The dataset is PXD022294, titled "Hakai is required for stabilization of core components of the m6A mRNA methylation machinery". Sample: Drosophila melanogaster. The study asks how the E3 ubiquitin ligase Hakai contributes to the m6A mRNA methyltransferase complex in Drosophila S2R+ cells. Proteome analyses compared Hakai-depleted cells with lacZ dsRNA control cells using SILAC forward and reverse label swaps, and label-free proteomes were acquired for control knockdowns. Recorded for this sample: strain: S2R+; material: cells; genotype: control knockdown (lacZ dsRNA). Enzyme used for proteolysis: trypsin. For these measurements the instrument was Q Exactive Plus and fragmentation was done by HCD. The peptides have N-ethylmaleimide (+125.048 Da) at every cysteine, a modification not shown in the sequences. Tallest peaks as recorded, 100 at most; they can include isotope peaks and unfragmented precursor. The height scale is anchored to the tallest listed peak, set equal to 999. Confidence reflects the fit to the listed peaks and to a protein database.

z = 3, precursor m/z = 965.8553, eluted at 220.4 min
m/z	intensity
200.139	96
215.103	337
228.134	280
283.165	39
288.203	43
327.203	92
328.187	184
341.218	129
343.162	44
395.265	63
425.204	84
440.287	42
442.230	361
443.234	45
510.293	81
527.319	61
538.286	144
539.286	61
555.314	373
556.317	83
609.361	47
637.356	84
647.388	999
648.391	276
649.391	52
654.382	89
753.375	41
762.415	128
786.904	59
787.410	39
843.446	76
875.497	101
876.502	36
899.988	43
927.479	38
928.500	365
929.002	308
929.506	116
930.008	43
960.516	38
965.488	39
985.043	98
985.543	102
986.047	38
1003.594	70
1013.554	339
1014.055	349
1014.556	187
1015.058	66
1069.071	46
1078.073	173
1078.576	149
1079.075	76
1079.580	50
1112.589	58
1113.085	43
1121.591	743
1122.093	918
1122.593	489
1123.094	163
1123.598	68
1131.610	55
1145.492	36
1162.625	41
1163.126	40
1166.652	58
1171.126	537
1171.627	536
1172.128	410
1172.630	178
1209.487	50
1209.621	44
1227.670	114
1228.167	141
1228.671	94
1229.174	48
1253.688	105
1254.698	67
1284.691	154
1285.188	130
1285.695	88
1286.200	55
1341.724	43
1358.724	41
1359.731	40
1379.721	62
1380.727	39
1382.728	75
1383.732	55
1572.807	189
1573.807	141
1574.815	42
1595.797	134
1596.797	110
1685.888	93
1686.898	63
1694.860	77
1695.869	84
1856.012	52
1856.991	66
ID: DVLNLVSEGIGLIW(kyn)ESYKLDPYVIR
Conf.: highly likely
Other possibilities: none
Chemical formula: C134H211N31O40 | Calculated mass: 2894.5430 Da | Explained intensity: 90% | Cleavages seen: 20 of 24 | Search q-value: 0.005 | Protein: Dynein heavy chain, cytoplasmic (Dhc64C, P37276) | Organism: Drosophila melanogaster | Residues whose order the peaks leave open: D1-V2, P21-V23, I24-R25
Peak assignments:
m/z 647.388: y5
m/z 1122.093: y19 2+ 13C
m/z 1121.591: y19 2+
m/z 1171.126: y20 2+
m/z 1171.627: y20 2+ 13C
m/z 1122.593: y19 2+ 13C2
m/z 1172.128: y20 2+ 13C2
m/z 555.314: b5
m/z 928.500: y15 2+
m/z 442.230: b4
m/z 1014.055: y17 2+ 13C
m/z 1013.554: y17 2+
m/z 215.103: b2
m/z 929.002: y15 2+ 13C
m/z 228.134: internal LN
m/z 648.391: y5 13C
m/z 1572.807: y12
m/z 1014.556: y17 2+ 13C2
m/z 328.187: b3
m/z 1172.630: y20 2+ 13C3
m/z 1078.073: y18 2+
m/z 1123.094: y19 2+ 13C3
m/z 1284.691: y22 2+
m/z 1078.576: y18 2+ 13C
m/z 538.286: b5-NH3
m/z 1228.167: y21 2+ 13C
m/z 1573.807: y12 13C
m/z 1285.188: y22 2+ 13C
m/z 341.218: internal LNL
m/z 762.415: y6
m/z 929.506: y15 2+ 13C2
m/z 1227.670: y21 2+
m/z 1253.688: y10
m/z 985.543: y16 2+ 13C
m/z 875.497: y7
m/z 985.043: y16 2+
m/z 200.139: internal LN-CO
m/z 1228.671: y21 2+ 13C2
m/z 1685.888: y13
m/z 327.203: internal VLN
m/z 654.382: b6
m/z 1285.695: y22 2+ 13C2
m/z 425.204: b4-NH3
m/z 637.356: b6-NH3
m/z 556.317: b5 13C
m/z 1079.075: y18 2+ 13C2
m/z 843.446: y13 2+
m/z 1382.728: y11
m/z 1003.594: y8
m/z 1254.698: y10 13C
m/z 1015.058: y17 2+ 13C3
m/z 1686.898: y13 13C
m/z 539.286: b5-NH3 13C
m/z 527.319: a5
m/z 786.904: y12 2+
m/z 1112.589: y19-H2O 2+
m/z 1166.652: y9
m/z 1383.732: y11 13C
m/z 1286.200: y22 2+ 13C3
m/z 649.391: y5 13C2
m/z 1079.580: y18 2+ 13C3
m/z 1229.174: y21 2+ 13C3
m/z 1069.071: y18-H2O 2+
m/z 443.234: b4 13C
m/z 899.988: y14 2+
m/z 930.008: y15 2+ 13C3
m/z 288.203: y2
m/z 1113.085: y19-H2O 2+ 13C
m/z 440.287: internal VLNL
m/z 1574.815: y12 13C2
m/z 787.410: y12 2+ 13C
m/z 986.047: y16 2+ 13C2
m/z 927.479: b9
m/z 876.502: y7 13C